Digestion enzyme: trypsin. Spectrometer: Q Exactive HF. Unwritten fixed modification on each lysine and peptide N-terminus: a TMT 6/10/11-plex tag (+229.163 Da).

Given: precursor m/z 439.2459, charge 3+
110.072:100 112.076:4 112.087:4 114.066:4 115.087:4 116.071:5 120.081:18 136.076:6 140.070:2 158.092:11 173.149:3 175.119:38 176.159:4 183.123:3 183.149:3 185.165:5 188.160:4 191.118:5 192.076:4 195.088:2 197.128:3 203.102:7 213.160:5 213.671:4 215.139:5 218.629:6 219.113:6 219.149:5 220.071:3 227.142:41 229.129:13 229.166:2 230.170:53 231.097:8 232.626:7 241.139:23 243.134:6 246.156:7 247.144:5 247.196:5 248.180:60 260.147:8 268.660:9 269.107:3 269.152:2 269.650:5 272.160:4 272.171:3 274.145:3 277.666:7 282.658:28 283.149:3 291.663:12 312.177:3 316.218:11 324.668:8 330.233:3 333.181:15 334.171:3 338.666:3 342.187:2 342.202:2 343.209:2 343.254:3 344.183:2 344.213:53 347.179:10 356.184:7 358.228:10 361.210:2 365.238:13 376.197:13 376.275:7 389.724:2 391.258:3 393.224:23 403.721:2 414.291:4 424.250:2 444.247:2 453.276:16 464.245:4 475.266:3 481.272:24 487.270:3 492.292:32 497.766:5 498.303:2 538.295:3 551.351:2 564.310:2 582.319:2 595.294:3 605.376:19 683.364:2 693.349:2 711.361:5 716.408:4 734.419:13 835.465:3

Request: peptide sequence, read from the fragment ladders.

The 3+ precursor at m/z 439.2459 corresponds to a neutral mass of 1314.716 Da.

y series, read from the C-terminus, starting from water plus a proton (19.018):
y1 175.119: +156.101 = R
y2 246.156: +71.037 = A
y3 393.224: +147.068 = F
y4 492.292: +99.068 = V
y5 605.376: +113.084 = L/I
y6 734.419: +129.043 = E
y7 835.465: +101.046 = T
Between the last y ion and the whole peptide (MH+): 480.26 = possibly H + N, after taking off the terminal +229.16 (order not shown)

b fragments, read from the N-terminus, starting with one proton (1.007):
b1 344.213: +343.206 = N with the terminal +229.16
b2 481.272: +137.059 = H
b3 582.319: +101.047 = T
b4 711.361: +129.042 = E

The peptide that matches is NHTEIVFAR, with a calculated mass of 1314.725 Da. The masses do not tell L from I, so that choice is not read from the ladders.

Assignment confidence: confident
Fragment ions: 110.072 -> imm H; 344.213 -> b1; 230.170 -> whole tag; 175.119 -> y1; 492.292 -> y4; 282.658 -> b3-H2O++; 481.272 -> b2; 393.224 -> y3; 241.139 -> b2++; 605.376 -> y5; 120.081 -> imm F; 453.276 -> a2; 229.129 -> y2-NH3; 376.197 -> y3-NH3; 734.419 -> y6; 291.663 -> b3++; 158.092 -> y1-NH3; 316.218 -> a1; 347.179 -> b4-H2O++; 231.097 -> int. TE; 246.156 -> y2; 203.102 -> int. TE-CO; 356.184 -> b4++; 232.626 -> b2-NH3++; 219.113 -> int. FA; 243.134 -> int. EI; 247.144 -> int. VF; 215.139 -> int. EI-CO; 213.160 -> int. IV; 711.361 -> b4; 219.149 -> int. VF-CO; 185.165 -> int. IV-CO; 191.118 -> int. FA-CO; 112.087 -> imm R-NH3; 464.245 -> b2-NH3; 716.408 -> y6-H2O; 283.149 -> b3-NH3++; 475.266 -> y4-NH3; 835.465 -> y7; 693.349 -> b4-H2O; 403.721 -> b5-H2O++; 683.364 -> a4; 564.310 -> b3-H2O; 582.319 -> b3; 342.202 -> int. EIV; 344.183 -> int. TEI